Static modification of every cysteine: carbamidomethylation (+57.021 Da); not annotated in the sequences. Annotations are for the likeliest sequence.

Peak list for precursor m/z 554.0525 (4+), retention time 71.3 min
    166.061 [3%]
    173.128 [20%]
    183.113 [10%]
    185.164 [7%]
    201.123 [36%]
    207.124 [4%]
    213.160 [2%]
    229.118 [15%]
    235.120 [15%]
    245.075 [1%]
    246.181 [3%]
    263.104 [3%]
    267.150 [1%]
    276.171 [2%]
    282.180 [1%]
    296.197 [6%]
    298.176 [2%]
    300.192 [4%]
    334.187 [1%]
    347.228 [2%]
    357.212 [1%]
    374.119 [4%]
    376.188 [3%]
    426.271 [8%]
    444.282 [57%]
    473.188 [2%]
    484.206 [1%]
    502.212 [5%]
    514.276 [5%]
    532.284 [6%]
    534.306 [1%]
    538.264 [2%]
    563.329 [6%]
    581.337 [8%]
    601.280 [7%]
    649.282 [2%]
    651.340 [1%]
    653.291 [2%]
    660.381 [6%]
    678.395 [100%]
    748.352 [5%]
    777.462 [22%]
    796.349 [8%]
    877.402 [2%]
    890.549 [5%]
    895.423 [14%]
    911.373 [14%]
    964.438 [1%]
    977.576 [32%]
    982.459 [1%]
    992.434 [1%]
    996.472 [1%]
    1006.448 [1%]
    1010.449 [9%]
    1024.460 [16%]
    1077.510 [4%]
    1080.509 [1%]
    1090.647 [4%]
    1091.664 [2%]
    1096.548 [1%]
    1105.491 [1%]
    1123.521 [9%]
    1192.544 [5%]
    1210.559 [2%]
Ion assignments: 185.164: int VI-CO | 201.123: a2 | 207.124: int PH-CO | 213.160: int VI | 229.118: b2 | 235.120: int PH | 245.075: int DE | 246.181: y2 | 263.104: int DF | 276.171: int FK | 282.180: int VIS-H2O | 298.176: int PTV | 300.192: int VIS | 334.187: int VPH | 347.228: y3 | 374.119: int DEE | 376.188: b3 | 426.271: y4-H2O | 444.282: y4 | 473.188: int DEEV | 502.212: int KDEE | 532.284: int PHPTV | 538.264: int DFFK | 563.329: y5-H2O | 581.337: y5 | 651.340: b5 | 660.381: y6-H2O | 678.395: y6 | 748.352: b6-H2O | 777.462: y7 | 877.402: b7-H2O | 890.549: y8 | 895.423: b7 | 977.576: y9 | 996.472: a8 | 1006.448: b8-H2O | 1024.460: b8 | 1090.647: y10 | 1123.521: b9
Peptide call: IDFFKDEEVISIVPHPTVK
Chance of being right: 99%
PTMs: none; Theoretical neutral mass: 2212.1780 Da; Precursor mass error: +1.3 ppm; Backbone bonds with an ion: 14 of 18; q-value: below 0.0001; Protein: Vacuolar protein sorting/targeting protein 10 (SMACR_04327, A0A8S9A505); Location: 760-778; Taxon: Sordaria macrospora; Observed mass: 2212.181 Da; Stretches of unproven order: I1-D2, F4-K5, D6-E7, V18-K19

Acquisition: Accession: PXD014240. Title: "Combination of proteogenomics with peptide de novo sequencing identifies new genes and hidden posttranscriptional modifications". The sample derives from Sordaria macrospora. The proteins had been digested by trypsin.